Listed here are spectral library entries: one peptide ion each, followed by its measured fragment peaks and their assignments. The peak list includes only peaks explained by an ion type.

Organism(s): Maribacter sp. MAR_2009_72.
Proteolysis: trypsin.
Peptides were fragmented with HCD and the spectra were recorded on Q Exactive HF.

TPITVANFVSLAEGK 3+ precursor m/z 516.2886
120.081;100% [imm F]
129.102;28% [y1-H2O]
130.087;9% [y1-NH3]
147.113;13% [y1]
171.113;6% [a2]
173.128;16% [internal TV-CO]
183.113;7% [internal TV-H2O]
183.150;7% [internal PI-CO]
186.124;5% [y2-H2O]
201.089;6% [internal AE]
201.124;14% [internal TV]
204.134;26% [y2]
211.144;5% [internal PI]
215.138;5% [internal IT]
258.109;5% [internal AEG]
272.160;8% [internal TVA]
294.180;8% [b3-H2O]
312.192;5% [b3]
315.169;9% [y3-H2O]
333.177;9% [y3]
395.226;4% [b4-H2O]
404.213;24% [y4]
413.242;6% [b4]
494.300;9% [b5-H2O]
512.309;9% [b5]
565.333;5% [b6-H2O]
583.346;12% [b6]
586.315;6% [y6-H2O]
604.330;86% [y6]
679.378;9% [b7-H2O]
697.388;20% [b7]
703.400;13% [y7]
826.447;5% [b8-H2O]
827.431;4% [b8-NH3]
844.459;12% [b8]
Confidence in the match: high

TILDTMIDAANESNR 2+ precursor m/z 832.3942
175.119;15% [y1]
187.144;100% [a2]
197.128;7% [b2-H2O]
201.124;8% [internal LD-CO]
215.139;65% [b2]
229.119;8% [internal LD]
312.157;11% [internal LDT-H2O]
328.223;8% [b3]
330.165;19% [internal LDT]
376.194;13% [y3]
443.249;10% [b4]
505.232;6% [y4]
526.287;7% [b5-H2O]
619.279;19% [y5]
690.317;24% [y6]
761.353;42% [y7]
876.380;73% [y8]
989.464;62% [y9]
1045.522;20% [b10]
1120.505;36% [y10]
1221.555;35% [y11]
1336.579;35% [y12]
1449.665;27% [y13]
Confidence in the match: fairly high

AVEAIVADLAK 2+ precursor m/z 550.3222
84.045;19% [imm E-H2O]
84.081;23% [imm K-NH3]
86.097;100% [imm L/I]
102.055;13% [imm E]
129.102;40% [y1-H2O]
130.086;8% [y1-NH3]
143.118;49% [a2]
147.112;14% [y1]
171.112;30% [b2]
201.122;10% [y2-NH3]
218.147;5% [y2]
300.155;13% [b3]
331.233;9% [y3]
371.191;16% [b4]
446.264;11% [y4]
517.296;16% [y5]
616.365;18% [y6]
729.453;14% [y7]
800.481;8% [y8]
929.524;8% [y9]
Confidence in the match: high

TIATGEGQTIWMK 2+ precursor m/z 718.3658
101.071;6% [imm Q]
129.102;6% [y1-H2O]
130.086;3% [y1-NH3]
145.097;3% [internal AT-CO]
147.113;9% [y1]
159.076;3% [internal TG]
159.091;2% [imm W]
173.092;7% [internal AT]
186.087;1% [internal GQ]
187.072;3% [internal GE]
187.144;100% [a2]
215.139;39% [b2]
268.166;1% [b3-H2O]
278.152;7% [y2]
286.176;9% [b3]
288.119;2% [internal TGE]
359.156;2% [internal ATGE]
387.221;2% [b4]
464.232;19% [y3]
555.276;2% [b6-H2O]
577.317;5% [y4]
602.294;3% [y11-H2O++]
678.363;7% [y5]
740.352;4% [b8-H2O]
758.367;1% [b8]
806.420;2% [y6]
863.441;13% [y7]
992.485;4% [y8]
1049.506;17% [y9]
1150.552;12% [y10]
1203.584;4% [y11-H2O]
1204.566;3% [y11-NH3]
1221.591;22% [y11]
Confidence in the match: high